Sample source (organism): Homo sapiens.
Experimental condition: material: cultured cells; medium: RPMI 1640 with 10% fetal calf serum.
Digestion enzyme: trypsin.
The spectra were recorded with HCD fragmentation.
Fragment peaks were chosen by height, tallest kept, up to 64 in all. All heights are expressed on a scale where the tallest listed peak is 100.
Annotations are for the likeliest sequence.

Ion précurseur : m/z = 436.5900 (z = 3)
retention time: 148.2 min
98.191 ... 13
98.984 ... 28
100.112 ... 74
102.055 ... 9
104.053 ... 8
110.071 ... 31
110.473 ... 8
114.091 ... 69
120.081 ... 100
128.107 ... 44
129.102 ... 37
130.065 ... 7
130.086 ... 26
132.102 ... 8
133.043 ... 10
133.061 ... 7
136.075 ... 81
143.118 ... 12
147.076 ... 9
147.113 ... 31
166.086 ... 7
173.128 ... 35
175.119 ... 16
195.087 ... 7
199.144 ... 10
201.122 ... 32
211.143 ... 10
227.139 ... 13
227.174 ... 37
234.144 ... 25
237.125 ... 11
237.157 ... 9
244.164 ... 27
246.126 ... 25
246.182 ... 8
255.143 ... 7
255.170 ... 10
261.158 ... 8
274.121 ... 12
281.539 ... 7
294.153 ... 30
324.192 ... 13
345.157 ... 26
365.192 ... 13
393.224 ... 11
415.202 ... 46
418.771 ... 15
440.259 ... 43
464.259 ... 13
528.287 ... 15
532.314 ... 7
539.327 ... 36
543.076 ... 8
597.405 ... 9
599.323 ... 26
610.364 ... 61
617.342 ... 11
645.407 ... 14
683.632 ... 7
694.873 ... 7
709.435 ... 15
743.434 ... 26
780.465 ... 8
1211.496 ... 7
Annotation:
* 147.11 = y1
* 246.18 = y2
* 440.26 = y4
* 539.33 = y5
* 610.36 = y6
* 709.44 = y7
* 780.47 = y8
* 255.17 = b2
* 415.20 = b3
* 528.29 = b4
* 599.32 = b5
* 129.10 = y1-H2O
* 130.09 = y1-NH3
* 237.16 = b2-H2O
* 114.09 = a1
* 227.17 = a2
* 294.15 = internal VGH
* 345.16 = internal C[Carbamidomethyl]LA
* 365.19 = internal AVGH
* 393.22 = internal VGHV
* 110.07 = immonium H
* 133.04 = immonium C(cam)
Top hit: [Acetyl]-VLC[Carbamidomethyl]LAVAVGHVK
ID confidence: 99%
Other contenders: none in contention
Mods: acetylation on the N-terminus and carbamidomethylation on C3 | Chemical formula: C59H102N16O15S | Bond coverage: 9 of 11 | Neutral mass: 1306.748 Da | Stretches of unproven order: V1-L2, G9-H10